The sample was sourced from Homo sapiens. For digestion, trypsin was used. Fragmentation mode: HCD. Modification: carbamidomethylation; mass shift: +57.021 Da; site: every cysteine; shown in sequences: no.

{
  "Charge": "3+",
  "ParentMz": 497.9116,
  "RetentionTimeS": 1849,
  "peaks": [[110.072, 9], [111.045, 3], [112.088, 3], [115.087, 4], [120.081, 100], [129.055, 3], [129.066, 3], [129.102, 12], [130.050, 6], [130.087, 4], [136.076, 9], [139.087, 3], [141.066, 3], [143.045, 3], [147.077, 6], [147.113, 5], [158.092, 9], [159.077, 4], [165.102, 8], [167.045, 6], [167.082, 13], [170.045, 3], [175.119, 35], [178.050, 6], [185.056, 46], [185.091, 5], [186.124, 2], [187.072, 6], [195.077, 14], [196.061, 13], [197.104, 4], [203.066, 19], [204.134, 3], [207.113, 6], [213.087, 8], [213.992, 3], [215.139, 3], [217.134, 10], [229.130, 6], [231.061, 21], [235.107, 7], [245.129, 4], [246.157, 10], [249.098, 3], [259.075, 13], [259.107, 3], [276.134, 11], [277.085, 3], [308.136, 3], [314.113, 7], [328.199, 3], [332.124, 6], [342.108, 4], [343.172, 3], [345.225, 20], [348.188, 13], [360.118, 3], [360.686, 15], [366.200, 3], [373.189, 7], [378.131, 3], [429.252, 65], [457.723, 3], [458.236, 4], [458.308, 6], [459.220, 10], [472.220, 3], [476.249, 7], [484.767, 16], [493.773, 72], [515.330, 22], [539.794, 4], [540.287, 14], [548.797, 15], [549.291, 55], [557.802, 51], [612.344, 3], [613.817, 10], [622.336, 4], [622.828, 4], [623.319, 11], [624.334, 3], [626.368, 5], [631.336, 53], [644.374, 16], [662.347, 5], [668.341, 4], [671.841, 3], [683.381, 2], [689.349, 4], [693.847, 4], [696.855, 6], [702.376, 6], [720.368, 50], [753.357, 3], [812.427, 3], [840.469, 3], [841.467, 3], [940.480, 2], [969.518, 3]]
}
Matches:
  DDFQEGREGIVAR (secure, 99%)
Modified residues: none; Share of listed intensity explained: 58%; Bonds covered: 10 of 12; From protein: Interleukin-4 receptor subunit alpha (IL4R, P24394); Residues: 393-405; Organism: Homo sapiens; Observed mass: 1490.713 Da; Residues whose order the peaks leave open: G6-R7
Fragment annotation: 175.119 y1, 246.157 y2, 345.225 y3, 458.308 y4, 515.330 y5, 644.374 y6, 429.252 y8++, 493.773 y9++, 557.802 y10++, 631.336 y11++, 231.061 b2, 378.131 b3, 158.092 y1-NH3, 229.130 y2-NH3, 328.199 y3-NH3, 626.368 y6-H2O, 840.469 y8-NH3, 969.518 y9-NH3, 484.767 y9-H2O++, 548.797 y10-H2O++, 549.291 y10-NH3++, 622.336 y11-H2O++, 622.828 y11-NH3++, 360.118 b3-H2O, 203.066 a2, 159.077 internal-EG-CO, 187.072 internal-EG, 276.134 internal-FQ, 343.172 internal-EGR, 112.088 immonium R-NH3, 120.081 immonium F, 841.467 y8-NH3 M+1